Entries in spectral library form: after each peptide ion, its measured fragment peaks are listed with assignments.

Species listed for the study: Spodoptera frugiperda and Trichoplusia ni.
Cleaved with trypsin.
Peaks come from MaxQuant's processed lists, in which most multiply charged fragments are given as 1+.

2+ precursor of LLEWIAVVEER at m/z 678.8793
110.072	19	?
120.081	63	?
129.102	31	?
130.086	16	?
136.076	26	?
143.118	89	?
147.113	30	?
155.118	15	?
159.091	19	W immonium
171.113	59	?
173.129	35	?
175.119	56	y1
183.055	21	?
183.113	18	?
183.149	22	?
185.092	12	?
199.108	41	?
199.180	92	a2
200.139	82	?
201.123	25	?
211.144	12	?
213.087	14	?
215.139	22	?
217.136	17	?
227.102	73	?
227.175	67	b2
228.134	23	?
232.140	27	?
243.134	36	?
245.132	14	?
260.197	15	?
270.181	45	internal AVV
272.175	11	?
286.138	20	?
304.161	30	y2
316.128	13	?
331.234	10	?
339.166	10	?
340.187	35	?
341.221	13	?
342.129	27	?
345.224	20	?
356.189	13	?
356.218	17	b3
429.212	11	internal LEW
432.281	19	?
458.309	19	?
532.272	20	y4
545.366	22	?
557.311	11	?
618.338	79	?
631.339	24	y5
702.377	86	y6
731.422	81	?
772.537	15	?
806.344	17	?
815.462	49	y7
844.506	85	?
973.548	42	?
999.663	14	?
1001.538	44	y8
1016.481	59	?
1070.602	100	?
1130.580	37	y9
Estimated confidence: almost certain, 99%

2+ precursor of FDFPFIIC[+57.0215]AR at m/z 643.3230
110.072	3	?
112.087	2	R-NH3 immonium
115.087	4	?
116.071	3	?
120.081	100	F immonium
129.103	4	?
130.086	3	?
131.118	8	?
136.075	5	?
147.113	5	?
156.114	2	?
157.108	3	y1-H2O
157.134	4	?
158.092	9	y1-NH3
175.119	65	y1
183.149	4	?
185.129	3	?
187.145	2	?
191.118	2	?
199.180	7	internal II-CO
211.145	2	?
214.155	2	?
215.139	2	?
217.099	6	?
217.133	23	internal FP-CO
225.123	4	?
227.175	10	internal II
233.165	3	?
235.108	15	a2
242.150	52	?
245.129	23	internal FP
246.157	2	y2
263.103	25	b2
271.176	13	?
276.167	3	?
288.204	4	?
326.171	4	?
338.209	2	?
345.214	4	?
355.234	40	?
358.212	9	internal PFI
364.166	2	?
384.261	23	?
389.158	4	y3-NH3
401.288	3	?
406.187	9	y3
455.213	3	?
468.318	4	?
502.244	2	y4-NH3
512.320	3	?
519.271	23	y4
534.251	4	?
607.395	3	?
608.381	6	?
624.419	3	?
625.404	14	?
632.355	29	y5
649.278	7	?
762.366	6	?
779.423	33	y6
875.446	2	?
876.475	68	y7
976.492	2	?
1023.544	6	y8
Estimated confidence: almost certain, 99%

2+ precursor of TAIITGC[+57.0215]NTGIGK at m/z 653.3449
110.072	6	?
120.081	6	?
129.102	17	y1-H2O
130.087	7	y1-NH3
133.043	7	C(cam) immonium
136.076	6	?
145.097	45	a2
147.113	13	y1
157.134	4	internal AI-CO
171.113	7	internal GI
173.092	100	b2
175.119	4	?
185.129	4	internal AI
186.087	6	?
186.124	6	y2-H2O
187.144	5	internal IT-CO
188.139	3	?
199.181	31	internal II-CO
204.134	26	y2
212.103	7	?
215.139	9	internal IT
216.098	4	internal NT
227.176	10	internal II
241.155	20	?
261.156	4	?
268.166	4	b3-H2O
273.119	6	internal NTG
286.176	68	b3
299.172	11	?
317.219	8	y3
341.182	4	?
349.151	4	?
358.209	32	?
369.214	4	?
373.118	4	?
374.240	21	y4
399.261	4	b4
433.149	7	internal TGC[+57.0215]N
475.288	15	y5
570.291	16	?
573.209	5	?
574.195	4	?
586.231	5	?
589.331	9	y6
591.219	4	?
603.254	4	?
659.281	4	?
676.308	4	?
686.292	5	?
687.279	11	?
704.303	6	?
713.295	4	?
730.321	12	?
749.360	9	y7
800.368	4	?
806.382	41	y8
843.401	8	?
889.421	4	y9-H2O
890.409	6	y9-NH3
907.430	77	y9
909.424	4	?
1006.469	8	?
1020.515	38	y10
1133.600	6	y11
Estimated confidence: almost certain, 99%